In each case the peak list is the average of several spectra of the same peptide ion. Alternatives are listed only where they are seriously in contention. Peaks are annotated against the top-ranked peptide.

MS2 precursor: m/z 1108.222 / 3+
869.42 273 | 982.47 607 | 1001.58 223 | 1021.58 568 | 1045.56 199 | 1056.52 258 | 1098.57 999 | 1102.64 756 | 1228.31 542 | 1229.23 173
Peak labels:
  1045.56 y10+
  1102.64 y11+ +G
  1228.31 y23++
Sequence: ELANLTLIM[Oxidation]GNRDDIDDM[Oxidation]SAGNASVLTTVLK
Confidence in the match: 60%
Competing matches: something unlisted, probability 40%

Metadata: The sample was sourced from Zea mays. Which fragmentation method? HCD. MS2 resolution: low (0.5 m/z tolerance).